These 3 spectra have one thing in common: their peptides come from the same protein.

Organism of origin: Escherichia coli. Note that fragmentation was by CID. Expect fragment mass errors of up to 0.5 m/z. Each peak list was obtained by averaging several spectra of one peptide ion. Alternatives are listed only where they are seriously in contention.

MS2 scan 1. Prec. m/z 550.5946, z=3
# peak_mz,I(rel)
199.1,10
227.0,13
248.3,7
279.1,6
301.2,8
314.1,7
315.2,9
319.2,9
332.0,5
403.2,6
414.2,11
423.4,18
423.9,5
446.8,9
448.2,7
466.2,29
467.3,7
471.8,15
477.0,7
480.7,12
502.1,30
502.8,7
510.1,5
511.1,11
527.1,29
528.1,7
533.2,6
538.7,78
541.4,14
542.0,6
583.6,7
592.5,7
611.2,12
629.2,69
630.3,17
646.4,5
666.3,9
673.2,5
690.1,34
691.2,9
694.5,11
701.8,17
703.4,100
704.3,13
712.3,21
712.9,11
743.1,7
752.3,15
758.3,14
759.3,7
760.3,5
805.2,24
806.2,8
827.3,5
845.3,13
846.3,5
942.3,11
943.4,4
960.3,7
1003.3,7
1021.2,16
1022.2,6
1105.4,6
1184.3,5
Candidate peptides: {"LINDAYDSEYFATK": 0.99}
Peak labels:
- a2, 199.1
- b2, 227.0
- y5 2+, 315.2
- y3, 319.2
- b7 2+, 403.2
- y7-H2O 2+, 414.2
- y7 2+, 423.4
- b8 2+, 446.8
- y4-H2O, 448.2
- y4, 466.2
- y4 13C, 467.3
- y8-H2O 2+, 471.8
- y8 2+, 480.7
- b9-H2O 2+, 502.1
- b5-NH3, 510.1
- b9 2+, 511.1
- b5, 527.1
- b5 13C, 528.1
- b10-H2O 2+, 583.6
- y5-H2O, 611.2
- y5, 629.2
- y5 13C, 630.3
- b11 2+, 666.3
- b6-NH3, 673.2
- b6, 690.1
- b6 13C, 691.2
- b12 2+, 701.8
- y12-H2O 2+, 703.4
- y12 2+, 712.3
- b13 2+, 752.3
- y6, 758.3
- y6 13C, 759.3
- b7, 805.2
- b7 13C, 806.2
- y7-H2O, 827.3
- y7, 845.3
- y7 13C, 846.3
- y8-H2O, 942.3
- y8-H2O 13C, 943.4
- y8, 960.3
- b9-H2O, 1003.3
- b9, 1021.2
- b9 13C, 1022.2
- y9-H2O, 1105.4
- b10, 1184.3

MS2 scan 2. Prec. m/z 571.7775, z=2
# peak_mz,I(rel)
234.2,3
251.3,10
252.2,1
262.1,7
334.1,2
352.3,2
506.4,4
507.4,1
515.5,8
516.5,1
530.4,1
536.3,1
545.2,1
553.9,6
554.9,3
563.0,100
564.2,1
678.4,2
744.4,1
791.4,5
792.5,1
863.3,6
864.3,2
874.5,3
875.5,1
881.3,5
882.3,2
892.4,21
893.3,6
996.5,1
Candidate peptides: {"IHTLDWDDK": 0.99}
Peak labels:
- b2-NH3, 234.2
- b2, 251.3
- y2, 262.1
- b3, 352.3
- y8-H2O 2+, 506.4
- y8 2+, 515.5
- precursor-H2O 2+, 563.0
- y6, 791.4
- y6 13C, 792.5
- b7-H2O, 863.3
- b7-H2O 13C, 864.3
- y7-H2O, 874.5
- b7, 881.3
- b7 13C, 882.3
- y7, 892.4
- y7 13C, 893.3
- b8, 996.5

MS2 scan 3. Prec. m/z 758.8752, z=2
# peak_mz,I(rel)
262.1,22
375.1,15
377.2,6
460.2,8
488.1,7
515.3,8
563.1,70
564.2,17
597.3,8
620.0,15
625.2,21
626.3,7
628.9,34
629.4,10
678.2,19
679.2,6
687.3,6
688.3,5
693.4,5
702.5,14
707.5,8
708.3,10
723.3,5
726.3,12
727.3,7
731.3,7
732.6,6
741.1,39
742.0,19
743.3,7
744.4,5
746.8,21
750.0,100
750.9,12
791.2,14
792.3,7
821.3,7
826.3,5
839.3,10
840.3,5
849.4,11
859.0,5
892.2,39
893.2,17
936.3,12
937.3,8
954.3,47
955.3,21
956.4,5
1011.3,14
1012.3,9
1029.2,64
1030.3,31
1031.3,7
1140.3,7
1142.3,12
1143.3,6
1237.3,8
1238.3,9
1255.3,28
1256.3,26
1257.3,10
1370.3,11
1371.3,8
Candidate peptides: {"LFNIHTLDWDDK": 0.99}
Peak labels:
- y2, 262.1
- b3, 375.1
- y3, 377.2
- a4, 460.2
- b4, 488.1
- y8 2+, 515.3
- y4, 563.1
- y4 13C, 564.2
- a5, 597.3
- b5, 625.2
- b5 13C, 626.3
- y10 2+, 628.9
- y5, 678.2
- y5 13C, 679.2
- y11 2+, 702.5
- b6-H2O, 708.3
- b6, 726.3
- b6 13C, 727.3
- precursor-H2O 2+, 750.0
- y6, 791.2
- y6 13C, 792.3
- b7-H2O, 821.3
- b7, 839.3
- b7 13C, 840.3
- y7, 892.2
- y7 13C, 893.2
- b8-H2O, 936.3
- b8, 954.3
- b8 13C, 955.3
- y8-H2O, 1011.3
- y8-H2O 13C, 1012.3
- y8, 1029.2
- y8 13C, 1030.3
- b9, 1140.3
- y9, 1142.3
- y9 13C, 1143.3
- b10-NH3 or y10-H2O, 1238.3
- b10, 1255.3
- b11, 1370.3
- b11 13C, 1371.3

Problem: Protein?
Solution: Glycerol kinase (glpK, P0A6F3).

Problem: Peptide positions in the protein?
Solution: LFNIHTLDWDDK (192-203), IHTLDWDDK (195-203), LINDAYDSEYFATK (323-336).

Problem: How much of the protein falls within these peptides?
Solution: In residues: 26 of 502, or 5%.